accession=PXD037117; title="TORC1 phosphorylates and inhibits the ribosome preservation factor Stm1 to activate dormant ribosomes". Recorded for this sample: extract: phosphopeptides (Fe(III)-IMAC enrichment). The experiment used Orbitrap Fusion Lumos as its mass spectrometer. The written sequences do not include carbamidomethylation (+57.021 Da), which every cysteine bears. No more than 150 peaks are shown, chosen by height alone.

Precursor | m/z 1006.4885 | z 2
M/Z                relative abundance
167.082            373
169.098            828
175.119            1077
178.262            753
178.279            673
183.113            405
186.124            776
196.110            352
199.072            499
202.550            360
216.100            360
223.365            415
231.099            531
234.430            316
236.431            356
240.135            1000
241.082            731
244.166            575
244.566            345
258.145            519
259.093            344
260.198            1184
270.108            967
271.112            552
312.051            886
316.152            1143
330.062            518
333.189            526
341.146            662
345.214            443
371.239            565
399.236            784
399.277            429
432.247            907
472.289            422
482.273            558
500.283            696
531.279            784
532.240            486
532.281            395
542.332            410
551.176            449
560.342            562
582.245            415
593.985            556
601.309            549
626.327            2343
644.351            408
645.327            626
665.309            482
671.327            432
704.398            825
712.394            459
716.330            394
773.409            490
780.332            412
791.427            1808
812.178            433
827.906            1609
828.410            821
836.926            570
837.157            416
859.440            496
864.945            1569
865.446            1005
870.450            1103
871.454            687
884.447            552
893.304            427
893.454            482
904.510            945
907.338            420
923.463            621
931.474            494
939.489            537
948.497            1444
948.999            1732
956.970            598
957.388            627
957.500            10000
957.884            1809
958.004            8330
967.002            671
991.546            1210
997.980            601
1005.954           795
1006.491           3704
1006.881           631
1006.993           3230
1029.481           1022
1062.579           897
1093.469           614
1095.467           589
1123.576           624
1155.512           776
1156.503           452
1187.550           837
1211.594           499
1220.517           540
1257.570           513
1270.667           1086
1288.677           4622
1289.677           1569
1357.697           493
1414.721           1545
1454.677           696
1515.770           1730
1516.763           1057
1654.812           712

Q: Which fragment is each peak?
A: 169.098 [b2-17], 186.124 [b2], 240.135 [int GVT-18], 258.145 [int GVT], 260.198 [y2], 371.239 [a5], 399.236 [b5], 432.247 [y4], 472.289 [a6], 482.273 [b6-18], 500.283 [b6], 542.332 [y5-18], 560.342 [y5], 626.327 [b8-98], 704.398 [y7], 773.409 [y8-18], 791.427 [y8], 827.906 [b19-98(2+)], 828.410 [b19-98(2+) isotope], 864.945 [y19-98(2+)], 865.446 [y19-98(2+) isotope], 884.447 [b20-98(2+)], 904.510 [y9], 923.463 [b11-98], 957.500 [precursor-98(2+)], 958.004 [precursor-98(2+) isotope], 991.546 [y10], 997.980 [precursor-17(2+)], 1006.491 [precursor(2+)], 1006.993 [precursor(2+) isotope], 1062.579 [y11], 1123.576 [b13-98], 1270.667 [y13-18], 1288.677 [y13], 1289.677 [y13 isotope], 1357.697 [y14-98], 1414.721 [y15-98], 1515.770 [y16-98], 1516.763 [y16-98 isotope], 1654.812 [b19-98]

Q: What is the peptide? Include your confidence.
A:
1. GKGGVTGS(+79.97)PEASISGSKGDLK (very strong)